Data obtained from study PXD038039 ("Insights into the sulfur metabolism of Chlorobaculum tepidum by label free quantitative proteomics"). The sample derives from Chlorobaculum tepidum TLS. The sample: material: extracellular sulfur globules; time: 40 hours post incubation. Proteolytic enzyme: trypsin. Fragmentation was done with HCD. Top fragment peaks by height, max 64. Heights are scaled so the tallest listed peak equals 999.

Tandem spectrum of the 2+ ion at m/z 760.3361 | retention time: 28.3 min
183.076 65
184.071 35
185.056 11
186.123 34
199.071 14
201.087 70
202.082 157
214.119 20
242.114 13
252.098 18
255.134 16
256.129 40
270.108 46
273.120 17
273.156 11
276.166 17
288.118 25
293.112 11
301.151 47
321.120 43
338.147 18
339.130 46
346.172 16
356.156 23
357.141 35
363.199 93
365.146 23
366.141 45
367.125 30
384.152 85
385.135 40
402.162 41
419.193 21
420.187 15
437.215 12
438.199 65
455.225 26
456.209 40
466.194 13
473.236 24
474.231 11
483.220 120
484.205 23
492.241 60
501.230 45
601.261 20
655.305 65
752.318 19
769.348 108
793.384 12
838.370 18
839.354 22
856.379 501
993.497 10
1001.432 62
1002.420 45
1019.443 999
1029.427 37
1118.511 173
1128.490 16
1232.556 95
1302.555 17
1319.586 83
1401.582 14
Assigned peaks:
y8	1019.443
y7	856.379
y9	1118.511
int SN	202.082
b5-H2O	483.220
y6	769.348
y10	1232.556
y3	363.199
b4-H2O	384.152
y11	1319.586
b2	201.087
b2-H2O	183.076
y5	655.305
y8-H2O	1001.432
y4	492.241
int SNV	301.151
b3-H2O	270.108
b5	501.230
y8-NH3	1002.420
b4	402.162
b4-NH3	385.135
int SN-H2O	184.071
int NV-CO	186.123
b3	288.118
a5	473.236
b5-NH3	484.205
int YSN	365.146
y7-NH3	839.354
int NV	214.119
y6-NH3	752.318
y7-H2O	838.370
y2	276.166
int ASN	273.120
y11-NH3	1302.555
y3-NH3	346.172
y4-H2O	474.231
int YE	293.112
Assignment: EASNVYSNYESTR (high, 99%)
Error: -0.7 ppm | Cleavages seen: 10 of 12 | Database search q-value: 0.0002 | From protein: Carbamoyl phosphate synthase small chain (carA, Q8KGA2)